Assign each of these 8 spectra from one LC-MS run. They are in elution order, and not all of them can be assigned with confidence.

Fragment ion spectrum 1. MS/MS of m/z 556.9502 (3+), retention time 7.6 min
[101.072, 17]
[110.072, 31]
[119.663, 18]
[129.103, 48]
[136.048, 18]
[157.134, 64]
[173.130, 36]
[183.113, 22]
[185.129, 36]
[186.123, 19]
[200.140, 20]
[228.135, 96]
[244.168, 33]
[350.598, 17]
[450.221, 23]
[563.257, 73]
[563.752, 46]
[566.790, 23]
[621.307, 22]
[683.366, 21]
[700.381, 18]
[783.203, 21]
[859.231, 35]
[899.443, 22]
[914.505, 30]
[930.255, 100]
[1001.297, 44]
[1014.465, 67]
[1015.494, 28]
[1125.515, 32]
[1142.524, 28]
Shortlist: {"INVTVQN(+0.98)SEDKHQR": "fairly high, 90%"}
Calculated mass: 1667.8227 Da; Error: +3.6 ppm; Matched intensity: 41%; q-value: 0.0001; Protein: Large ribosomal subunit protein uL6m (MRPL6, P32904); Protein's organism: Saccharomyces cerevisiae; Observed mass: 1667.829 Da
Peak identities:
[101.072, 17] [imm(Q)]
[110.072, 31] [imm(H)]
[119.663, 18] [unassigned]
[129.103, 48] [unassigned]
[136.048, 18] [unassigned]
[157.134, 64] [unassigned]
[173.130, 36] [unassigned]
[183.113, 22] [unassigned]
[185.129, 36] [unassigned]
[186.123, 19] [unassigned]
[200.140, 20] [a2]
[228.135, 96] [b2]
[244.168, 33] [unassigned]
[350.598, 17] [unassigned]
[450.221, 23] [y7++]
[563.257, 73] [y9-NH3++]
[563.752, 46] [unassigned]
[566.790, 23] [unassigned]
[621.307, 22] [y10++]
[683.366, 21] [y5]
[700.381, 18] [unassigned]
[783.203, 21] [unassigned]
[859.231, 35] [unassigned]
[899.443, 22] [y7]
[914.505, 30] [unassigned]
[930.255, 100] [unassigned]
[1001.297, 44] [unassigned]
[1014.465, 67] [y8]
[1015.494, 28] [unassigned]
[1125.515, 32] [y9-NH3]
[1142.524, 28] [y9]

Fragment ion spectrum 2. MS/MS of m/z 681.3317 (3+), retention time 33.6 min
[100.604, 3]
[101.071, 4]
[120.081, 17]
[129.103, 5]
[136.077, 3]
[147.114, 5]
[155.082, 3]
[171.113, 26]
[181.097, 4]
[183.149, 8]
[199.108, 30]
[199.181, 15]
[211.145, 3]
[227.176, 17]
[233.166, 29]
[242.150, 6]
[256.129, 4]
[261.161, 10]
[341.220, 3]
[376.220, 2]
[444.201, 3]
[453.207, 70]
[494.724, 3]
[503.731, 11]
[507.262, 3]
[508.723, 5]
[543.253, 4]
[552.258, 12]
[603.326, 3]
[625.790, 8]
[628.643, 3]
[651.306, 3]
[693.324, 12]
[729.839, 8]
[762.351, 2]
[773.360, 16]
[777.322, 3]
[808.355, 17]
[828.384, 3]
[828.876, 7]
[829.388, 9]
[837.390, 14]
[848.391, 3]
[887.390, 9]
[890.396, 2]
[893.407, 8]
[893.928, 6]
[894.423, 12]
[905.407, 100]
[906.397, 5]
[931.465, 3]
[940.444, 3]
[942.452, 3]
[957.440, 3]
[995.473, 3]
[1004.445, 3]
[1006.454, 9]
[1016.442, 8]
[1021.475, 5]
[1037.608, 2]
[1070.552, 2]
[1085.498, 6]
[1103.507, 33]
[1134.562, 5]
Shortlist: {"TGPLQSPWERN(+0.98)GDNVQSR": "medium, 80%", "other": "very low, 20%"}
Observed mass: 2040.973 Da
Peak identities:
[100.604, 3] [unassigned]
[101.071, 4] [imm(Q)]
[120.081, 17] [unassigned]
[129.103, 5] [unassigned]
[136.077, 3] [unassigned]
[147.114, 5] [unassigned]
[155.082, 3] [unassigned]
[171.113, 26] [unassigned]
[181.097, 4] [unassigned]
[183.149, 8] [unassigned]
[199.108, 30] [unassigned]
[199.181, 15] [unassigned]
[211.145, 3] [unassigned]
[227.176, 17] [unassigned]
[233.166, 29] [unassigned]
[242.150, 6] [unassigned]
[256.129, 4] [b3]
[261.161, 10] [unassigned]
[341.220, 3] [unassigned]
[376.220, 2] [unassigned]
[444.201, 3] [unassigned]
[453.207, 70] [unassigned]
[494.724, 3] [unassigned]
[503.731, 11] [unassigned]
[507.262, 3] [unassigned]
[508.723, 5] [unassigned]
[543.253, 4] [unassigned]
[552.258, 12] [unassigned]
[603.326, 3] [y5]
[625.790, 8] [b11-NH3++]
[628.643, 3] [y16+++]
[651.306, 3] [unassigned]
[693.324, 12] [unassigned]
[729.839, 8] [y12++]
[762.351, 2] [unassigned]
[773.360, 16] [y13++]
[777.322, 3] [unassigned]
[808.355, 17] [unassigned]
[828.384, 3] [y14-H2O++]
[828.876, 7] [y14-NH3++]
[829.388, 9] [unassigned]
[837.390, 14] [y14++]
[848.391, 3] [unassigned]
[887.390, 9] [unassigned]
[890.396, 2] [y8]
[893.407, 8] [unassigned]
[893.928, 6] [y15++]
[894.423, 12] [y15++ isotope]
[905.407, 100] [unassigned]
[906.397, 5] [unassigned]
[931.465, 3] [unassigned]
[940.444, 3] [unassigned]
[942.452, 3] [y16++]
[957.440, 3] [unassigned]
[995.473, 3] [unassigned]
[1004.445, 3] [unassigned]
[1006.454, 9] [unassigned]
[1016.442, 8] [unassigned]
[1021.475, 5] [unassigned]
[1037.608, 2] [unassigned]
[1070.552, 2] [unassigned]
[1085.498, 6] [unassigned]
[1103.507, 33] [unassigned]
[1134.562, 5] [b10-H2O]

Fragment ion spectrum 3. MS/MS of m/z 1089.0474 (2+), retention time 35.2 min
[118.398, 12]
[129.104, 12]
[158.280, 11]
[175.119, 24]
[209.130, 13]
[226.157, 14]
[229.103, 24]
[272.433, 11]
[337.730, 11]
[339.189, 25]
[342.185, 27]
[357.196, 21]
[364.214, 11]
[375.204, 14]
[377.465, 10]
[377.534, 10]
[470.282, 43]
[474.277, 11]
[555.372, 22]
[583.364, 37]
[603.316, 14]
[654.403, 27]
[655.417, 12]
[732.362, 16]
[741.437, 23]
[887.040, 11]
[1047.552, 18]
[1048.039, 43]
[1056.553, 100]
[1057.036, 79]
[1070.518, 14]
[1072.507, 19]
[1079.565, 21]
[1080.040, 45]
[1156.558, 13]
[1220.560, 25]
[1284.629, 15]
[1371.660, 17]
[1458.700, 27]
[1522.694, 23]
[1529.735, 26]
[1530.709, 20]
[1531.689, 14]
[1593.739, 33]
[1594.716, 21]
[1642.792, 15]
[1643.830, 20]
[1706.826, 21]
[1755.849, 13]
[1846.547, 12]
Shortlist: {"KPMIIASSQGGM(+15.99)NIEEVAER selected as M+1": "high, 98%"}
Calculated mass: 2175.0664 Da; Matched intensity: 61%; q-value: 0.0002; Protein: Succinate--CoA ligase [ADP-forming] subunit beta, mitochondrial (LSC2, P53312); Protein's organism: Saccharomyces cerevisiae; Observed mass: 2176.080 Da (M+1 peak)
Peak identities:
[118.398, 12] [unassigned]
[129.104, 12] [unassigned]
[158.280, 11] [unassigned]
[175.119, 24] [y1]
[209.130, 13] [b2-NH3]
[226.157, 14] [b2]
[229.103, 24] [unassigned]
[272.433, 11] [unassigned]
[337.730, 11] [unassigned]
[339.189, 25] [b3-H2O]
[342.185, 27] [internal PMI]
[357.196, 21] [b3]
[364.214, 11] [unassigned]
[375.204, 14] [y3]
[377.465, 10] [unassigned]
[377.534, 10] [unassigned]
[470.282, 43] [b4]
[474.277, 11] [y4]
[555.372, 22] [a5]
[583.364, 37] [b5]
[603.316, 14] [y5]
[654.403, 27] [b6]
[655.417, 12] [unassigned]
[732.362, 16] [y6]
[741.437, 23] [b7]
[887.040, 11] [unassigned]
[1047.552, 18] [unassigned]
[1048.039, 43] [unassigned]
[1056.553, 100] [prec-CH4SO++]
[1057.036, 79] [unassigned]
[1070.518, 14] [unassigned]
[1072.507, 19] [unassigned]
[1079.565, 21] [prec-H2O++]
[1080.040, 45] [prec-NH3++]
[1156.558, 13] [unassigned]
[1220.560, 25] [y11]
[1284.629, 15] [y12-CH4SO]
[1371.660, 17] [y13-CH4SO]
[1458.700, 27] [y14-CH4SO]
[1522.694, 23] [y14]
[1529.735, 26] [y15-CH4SO]
[1530.709, 20] [unassigned]
[1531.689, 14] [unassigned]
[1593.739, 33] [y15]
[1594.716, 21] [unassigned]
[1642.792, 15] [unassigned]
[1643.830, 20] [unassigned]
[1706.826, 21] [y16]
[1755.849, 13] [unassigned]
[1846.547, 12] [unassigned]

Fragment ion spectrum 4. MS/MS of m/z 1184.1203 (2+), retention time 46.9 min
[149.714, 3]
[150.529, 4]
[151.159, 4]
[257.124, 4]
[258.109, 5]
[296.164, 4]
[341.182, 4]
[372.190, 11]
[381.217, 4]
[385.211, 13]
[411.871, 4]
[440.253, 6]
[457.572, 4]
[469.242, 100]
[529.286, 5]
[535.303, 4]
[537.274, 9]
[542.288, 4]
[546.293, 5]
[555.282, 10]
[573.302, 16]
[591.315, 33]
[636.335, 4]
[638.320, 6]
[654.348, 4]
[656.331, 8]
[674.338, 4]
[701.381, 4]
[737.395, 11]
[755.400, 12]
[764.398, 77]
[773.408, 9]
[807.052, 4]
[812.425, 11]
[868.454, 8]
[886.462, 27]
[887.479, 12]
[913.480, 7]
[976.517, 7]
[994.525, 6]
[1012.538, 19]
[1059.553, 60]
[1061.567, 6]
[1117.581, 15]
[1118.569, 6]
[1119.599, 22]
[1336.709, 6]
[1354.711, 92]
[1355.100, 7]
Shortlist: {"VTPSLSSTPAAPPTPPTPPTPPQQ selected as M+1": "fairly high, 90%"}
Calculated mass: 2365.2165 Da; Matched intensity: 65%; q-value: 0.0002; Protein: Protein ECM19 (ECM19, Q06011); Protein's organism: Saccharomyces cerevisiae; Observed mass: 2366.226 Da (M+1 peak)
Peak identities:
[149.714, 3] [unassigned]
[150.529, 4] [unassigned]
[151.159, 4] [unassigned]
[257.124, 4] [y2-H2O]
[258.109, 5] [y2-NH3]
[296.164, 4] [internal PPT]
[341.182, 4] [internal TPAA]
[372.190, 11] [y3]
[381.217, 4] [unassigned]
[385.211, 13] [b4]
[411.871, 4] [unassigned]
[440.253, 6] [unassigned]
[457.572, 4] [unassigned]
[469.242, 100] [y4]
[529.286, 5] [unassigned]
[535.303, 4] [unassigned]
[537.274, 9] [unassigned]
[542.288, 4] [unassigned]
[546.293, 5] [unassigned]
[555.282, 10] [unassigned]
[573.302, 16] [unassigned]
[591.315, 33] [internal PPTPPT]
[636.335, 4] [unassigned]
[638.320, 6] [unassigned]
[654.348, 4] [b7-H2O]
[656.331, 8] [unassigned]
[674.338, 4] [unassigned]
[701.381, 4] [unassigned]
[737.395, 11] [unassigned]
[755.400, 12] [b8-H2O]
[764.398, 77] [y7]
[773.408, 9] [b8]
[807.052, 4] [unassigned]
[812.425, 11] [unassigned]
[868.454, 8] [unassigned]
[886.462, 27] [unassigned]
[887.479, 12] [unassigned]
[913.480, 7] [unassigned]
[976.517, 7] [unassigned]
[994.525, 6] [b11-H2O]
[1012.538, 19] [b11]
[1059.553, 60] [y10]
[1061.567, 6] [unassigned]
[1117.581, 15] [unassigned]
[1118.569, 6] [unassigned]
[1119.599, 22] [unassigned]
[1336.709, 6] [y13-H2O]
[1354.711, 92] [y13]
[1355.100, 7] [unassigned]

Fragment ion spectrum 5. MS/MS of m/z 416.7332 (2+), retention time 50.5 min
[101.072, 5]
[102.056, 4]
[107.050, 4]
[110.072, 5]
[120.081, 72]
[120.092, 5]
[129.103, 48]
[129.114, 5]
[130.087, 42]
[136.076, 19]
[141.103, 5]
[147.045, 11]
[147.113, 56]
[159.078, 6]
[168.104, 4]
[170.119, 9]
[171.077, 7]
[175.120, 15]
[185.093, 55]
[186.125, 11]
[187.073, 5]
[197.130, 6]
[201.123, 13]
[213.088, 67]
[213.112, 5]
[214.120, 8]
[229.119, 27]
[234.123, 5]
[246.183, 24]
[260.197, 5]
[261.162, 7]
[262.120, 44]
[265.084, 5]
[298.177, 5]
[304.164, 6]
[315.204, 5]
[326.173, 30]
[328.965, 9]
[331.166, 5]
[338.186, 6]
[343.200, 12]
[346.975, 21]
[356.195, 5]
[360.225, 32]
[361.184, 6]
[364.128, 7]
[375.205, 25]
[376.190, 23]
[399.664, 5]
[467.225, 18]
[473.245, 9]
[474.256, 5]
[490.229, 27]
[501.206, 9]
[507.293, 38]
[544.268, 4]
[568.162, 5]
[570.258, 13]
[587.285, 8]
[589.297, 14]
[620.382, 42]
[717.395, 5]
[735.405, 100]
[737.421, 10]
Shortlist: {"PDLFNVK": "high, 99%"}
Calculated mass: 831.4491 Da; Error: +3.4 ppm; Matched intensity: 76%; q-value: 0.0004; Protein: Altered inheritance of mitochondria protein 9, mitochondrial (AIM9, P40053); Protein's organism: Saccharomyces cerevisiae; Observed mass: 831.452 Da
Peak identities:
[101.072, 5] [unassigned]
[102.056, 4] [unassigned]
[107.050, 4] [unassigned]
[110.072, 5] [unassigned]
[120.081, 72] [imm(F)]
[120.092, 5] [unassigned]
[129.103, 48] [y1-H2O]
[129.114, 5] [unassigned]
[130.087, 42] [y1-NH3]
[136.076, 19] [unassigned]
[141.103, 5] [unassigned]
[147.045, 11] [unassigned]
[147.113, 56] [y1]
[159.078, 6] [unassigned]
[168.104, 4] [unassigned]
[170.119, 9] [unassigned]
[171.077, 7] [unassigned]
[175.120, 15] [unassigned]
[185.093, 55] [a2]
[186.125, 11] [internal NV-CO]
[187.073, 5] [unassigned]
[197.130, 6] [unassigned]
[201.123, 13] [internal DL-CO]
[213.088, 67] [b2]
[213.112, 5] [unassigned]
[214.120, 8] [internal NV]
[229.119, 27] [internal DL]
[234.123, 5] [internal FN-CO]
[246.183, 24] [y2]
[260.197, 5] [unassigned]
[261.162, 7] [internal LF]
[262.120, 44] [internal FN]
[265.084, 5] [unassigned]
[298.177, 5] [a3]
[304.164, 6] [unassigned]
[315.204, 5] [unassigned]
[326.173, 30] [b3]
[328.965, 9] [unassigned]
[331.166, 5] [unassigned]
[338.186, 6] [unassigned]
[343.200, 12] [y3-NH3]
[346.975, 21] [unassigned]
[356.195, 5] [unassigned]
[360.225, 32] [y3]
[361.184, 6] [unassigned]
[364.128, 7] [unassigned]
[375.205, 25] [internal LFN]
[376.190, 23] [internal DLF]
[399.664, 5] [unassigned]
[467.225, 18] [unassigned]
[473.245, 9] [b4]
[474.256, 5] [unassigned]
[490.229, 27] [internal DLFN]
[501.206, 9] [unassigned]
[507.293, 38] [y4]
[544.268, 4] [unassigned]
[568.162, 5] [unassigned]
[570.258, 13] [b5-NH3]
[587.285, 8] [b5]
[589.297, 14] [unassigned]
[620.382, 42] [y5]
[717.395, 5] [y6-H2O]
[735.405, 100] [y6]
[737.421, 10] [unassigned]

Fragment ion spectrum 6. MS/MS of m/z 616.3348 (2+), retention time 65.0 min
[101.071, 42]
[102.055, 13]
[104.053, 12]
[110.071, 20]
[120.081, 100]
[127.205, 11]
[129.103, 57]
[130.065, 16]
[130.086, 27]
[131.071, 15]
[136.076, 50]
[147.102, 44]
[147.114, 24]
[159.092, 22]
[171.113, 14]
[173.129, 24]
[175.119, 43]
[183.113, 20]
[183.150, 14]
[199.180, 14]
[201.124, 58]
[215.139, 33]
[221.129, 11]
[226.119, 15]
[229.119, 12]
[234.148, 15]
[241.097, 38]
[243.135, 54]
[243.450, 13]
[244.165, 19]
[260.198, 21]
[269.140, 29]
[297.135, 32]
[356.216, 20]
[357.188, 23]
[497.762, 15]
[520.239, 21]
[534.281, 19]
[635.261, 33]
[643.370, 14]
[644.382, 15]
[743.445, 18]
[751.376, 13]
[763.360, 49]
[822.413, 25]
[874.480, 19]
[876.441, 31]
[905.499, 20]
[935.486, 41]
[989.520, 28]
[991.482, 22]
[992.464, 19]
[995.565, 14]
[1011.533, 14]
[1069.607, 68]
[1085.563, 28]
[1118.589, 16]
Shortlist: {"IELLKDSEER": "high, 99%"}
Calculated mass: 1230.6456 Da; Error: +7.7 ppm; Matched intensity: 22%; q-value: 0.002; Protein: Mitochondrial inner membrane i-AAA protease supercomplex subunit YME1 (YME1, P32795); Protein's organism: Saccharomyces cerevisiae; Observed mass: 1230.655 Da
Peak identities:
[101.071, 42] [unassigned]
[102.055, 13] [imm(E)]
[104.053, 12] [unassigned]
[110.071, 20] [unassigned]
[120.081, 100] [unassigned]
[127.205, 11] [unassigned]
[129.103, 57] [unassigned]
[130.065, 16] [unassigned]
[130.086, 27] [unassigned]
[131.071, 15] [unassigned]
[136.076, 50] [unassigned]
[147.102, 44] [unassigned]
[147.114, 24] [unassigned]
[159.092, 22] [unassigned]
[171.113, 14] [unassigned]
[173.129, 24] [unassigned]
[175.119, 43] [y1]
[183.113, 20] [unassigned]
[183.150, 14] [unassigned]
[199.180, 14] [unassigned]
[201.124, 58] [unassigned]
[215.139, 33] [a2]
[221.129, 11] [unassigned]
[226.119, 15] [unassigned]
[229.119, 12] [unassigned]
[234.148, 15] [unassigned]
[241.097, 38] [unassigned]
[243.135, 54] [b2]
[243.450, 13] [unassigned]
[244.165, 19] [unassigned]
[260.198, 21] [unassigned]
[269.140, 29] [unassigned]
[297.135, 32] [unassigned]
[356.216, 20] [b3]
[357.188, 23] [unassigned]
[497.762, 15] [unassigned]
[520.239, 21] [y4]
[534.281, 19] [unassigned]
[635.261, 33] [y5]
[643.370, 14] [unassigned]
[644.382, 15] [unassigned]
[743.445, 18] [unassigned]
[751.376, 13] [unassigned]
[763.360, 49] [y6]
[822.413, 25] [unassigned]
[874.480, 19] [unassigned]
[876.441, 31] [y7]
[905.499, 20] [unassigned]
[935.486, 41] [unassigned]
[989.520, 28] [y8]
[991.482, 22] [unassigned]
[992.464, 19] [unassigned]
[995.565, 14] [unassigned]
[1011.533, 14] [unassigned]
[1069.607, 68] [unassigned]
[1085.563, 28] [unassigned]
[1118.589, 16] [y9]

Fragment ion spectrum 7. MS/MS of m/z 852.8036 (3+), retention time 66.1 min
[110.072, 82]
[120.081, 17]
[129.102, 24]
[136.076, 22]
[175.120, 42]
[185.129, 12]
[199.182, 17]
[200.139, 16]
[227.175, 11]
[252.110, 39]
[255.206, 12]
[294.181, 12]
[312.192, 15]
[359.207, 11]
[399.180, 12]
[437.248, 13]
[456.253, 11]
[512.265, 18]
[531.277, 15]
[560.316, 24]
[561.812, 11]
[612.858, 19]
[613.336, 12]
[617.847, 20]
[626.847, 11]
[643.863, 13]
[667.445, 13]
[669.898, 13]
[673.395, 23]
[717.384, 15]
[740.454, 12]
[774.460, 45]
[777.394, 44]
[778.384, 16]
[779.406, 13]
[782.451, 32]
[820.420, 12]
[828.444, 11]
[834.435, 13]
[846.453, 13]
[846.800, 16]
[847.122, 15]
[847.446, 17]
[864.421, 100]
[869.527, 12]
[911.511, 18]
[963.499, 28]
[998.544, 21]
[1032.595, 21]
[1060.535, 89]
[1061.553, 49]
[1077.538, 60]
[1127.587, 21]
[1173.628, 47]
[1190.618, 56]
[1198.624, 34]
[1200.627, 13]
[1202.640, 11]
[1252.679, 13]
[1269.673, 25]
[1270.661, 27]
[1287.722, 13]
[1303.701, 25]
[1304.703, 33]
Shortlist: {"RVINALDYDIIAAESHTISQAVR selected as M+1": "fairly high, 90%"}
Calculated mass: 2554.3503 Da; Matched intensity: 39%; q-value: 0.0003; Protein: 5-formyltetrahydrofolate cyclo-ligase (FAU1, P40099); Protein's organism: Saccharomyces cerevisiae; Observed mass: 2555.389 Da (M+1 peak)
Peak identities:
[110.072, 82] [imm(H)]
[120.081, 17] [b2-NH3++]
[129.102, 24] [unassigned]
[136.076, 22] [imm(Y)]
[175.120, 42] [y1]
[185.129, 12] [unassigned]
[199.182, 17] [unassigned]
[200.139, 16] [unassigned]
[227.175, 11] [unassigned]
[252.110, 39] [unassigned]
[255.206, 12] [unassigned]
[294.181, 12] [unassigned]
[312.192, 15] [unassigned]
[359.207, 11] [unassigned]
[399.180, 12] [unassigned]
[437.248, 13] [unassigned]
[456.253, 11] [y8++]
[512.265, 18] [unassigned]
[531.277, 15] [unassigned]
[560.316, 24] [y5]
[561.812, 11] [unassigned]
[612.858, 19] [unassigned]
[613.336, 12] [unassigned]
[617.847, 20] [unassigned]
[626.847, 11] [unassigned]
[643.863, 13] [b11++]
[667.445, 13] [unassigned]
[669.898, 13] [unassigned]
[673.395, 23] [y6]
[717.384, 15] [unassigned]
[740.454, 12] [unassigned]
[774.460, 45] [y7]
[777.394, 44] [unassigned]
[778.384, 16] [unassigned]
[779.406, 13] [b14++]
[782.451, 32] [b7]
[820.420, 12] [unassigned]
[828.444, 11] [unassigned]
[834.435, 13] [unassigned]
[846.453, 13] [prec-H2O+++]
[846.800, 16] [prec-NH3+++]
[847.122, 15] [unassigned]
[847.446, 17] [unassigned]
[864.421, 100] [unassigned]
[869.527, 12] [unassigned]
[911.511, 18] [y8]
[963.499, 28] [unassigned]
[998.544, 21] [y9]
[1032.595, 21] [unassigned]
[1060.535, 89] [b9]
[1061.553, 49] [unassigned]
[1077.538, 60] [unassigned]
[1127.587, 21] [y10]
[1173.628, 47] [b10]
[1190.618, 56] [unassigned]
[1198.624, 34] [y11]
[1200.627, 13] [unassigned]
[1202.640, 11] [unassigned]
[1252.679, 13] [unassigned]
[1269.673, 25] [y12]
[1270.661, 27] [unassigned]
[1287.722, 13] [unassigned]
[1303.701, 25] [unassigned]
[1304.703, 33] [unassigned]
Probable second peptide in the scan: HNFLTSKPTLILLNVSPQDYVR [z=3] - 252.11 -> b2 | 399.18 -> b3 | 512.27 -> b4 | 777.39 -> y6 | 828.44 -> b7 | 864.42 -> y7 | 963.50 -> y8 | 1077.54 -> y9 | 1190.62 -> y10 | 1303.70 -> y11

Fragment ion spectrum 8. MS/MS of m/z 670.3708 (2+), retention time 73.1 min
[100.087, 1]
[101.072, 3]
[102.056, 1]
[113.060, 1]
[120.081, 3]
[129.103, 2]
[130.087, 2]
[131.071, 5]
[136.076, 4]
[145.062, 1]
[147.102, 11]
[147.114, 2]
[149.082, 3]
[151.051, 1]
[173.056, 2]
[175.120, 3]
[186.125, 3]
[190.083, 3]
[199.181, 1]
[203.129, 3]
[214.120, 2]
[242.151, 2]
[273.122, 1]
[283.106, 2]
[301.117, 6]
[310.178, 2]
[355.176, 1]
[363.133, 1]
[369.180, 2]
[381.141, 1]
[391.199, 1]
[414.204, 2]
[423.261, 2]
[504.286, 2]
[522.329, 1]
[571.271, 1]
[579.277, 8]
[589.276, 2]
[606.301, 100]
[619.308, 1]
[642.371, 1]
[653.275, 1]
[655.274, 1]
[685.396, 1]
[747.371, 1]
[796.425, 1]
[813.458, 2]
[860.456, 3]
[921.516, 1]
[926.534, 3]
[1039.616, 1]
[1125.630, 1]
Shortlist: {"N(+0.98)GQLIQYVLYK": "high, 98%"}
Calculated mass: 1338.7184 Da; Error: +6.5 ppm; Matched intensity: 20%; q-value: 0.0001; Protein: Altered inheritance of mitochondria protein 39, mitochondrial (AIM39, Q08223); Protein's organism: Saccharomyces cerevisiae; Observed mass: 1338.727 Da
Peak identities:
[100.087, 1] [unassigned]
[101.072, 3] [imm(Q)]
[102.056, 1] [unassigned]
[113.060, 1] [unassigned]
[120.081, 3] [unassigned]
[129.103, 2] [y1-H2O]
[130.087, 2] [y1-NH3]
[131.071, 5] [unassigned]
[136.076, 4] [imm(Y)]
[145.062, 1] [a2]
[147.102, 11] [unassigned]
[147.114, 2] [y1]
[149.082, 3] [unassigned]
[151.051, 1] [unassigned]
[173.056, 2] [b2]
[175.120, 3] [unassigned]
[186.125, 3] [unassigned]
[190.083, 3] [unassigned]
[199.181, 1] [unassigned]
[203.129, 3] [unassigned]
[214.120, 2] [unassigned]
[242.151, 2] [unassigned]
[273.122, 1] [a3]
[283.106, 2] [b3-H2O]
[301.117, 6] [b3]
[310.178, 2] [y2]
[355.176, 1] [unassigned]
[363.133, 1] [unassigned]
[369.180, 2] [unassigned]
[381.141, 1] [unassigned]
[391.199, 1] [unassigned]
[414.204, 2] [b4]
[423.261, 2] [y3]
[504.286, 2] [unassigned]
[522.329, 1] [y4]
[571.271, 1] [unassigned]
[579.277, 8] [unassigned]
[589.276, 2] [unassigned]
[606.301, 100] [unassigned]
[619.308, 1] [unassigned]
[642.371, 1] [unassigned]
[653.275, 1] [unassigned]
[655.274, 1] [unassigned]
[685.396, 1] [y5]
[747.371, 1] [unassigned]
[796.425, 1] [y6-NH3]
[813.458, 2] [y6]
[860.456, 3] [unassigned]
[921.516, 1] [unassigned]
[926.534, 3] [y7]
[1039.616, 1] [y8]
[1125.630, 1] [unassigned]

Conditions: The sample comes from Saccharomyces cerevisiae. Sample details: material: mitochondria; genotype: wild type; method: Orbitrap Exploris 480, DDA positive mode. Proteolysis was carried out with trypsin. For these spectra the fragmentation method was HCD.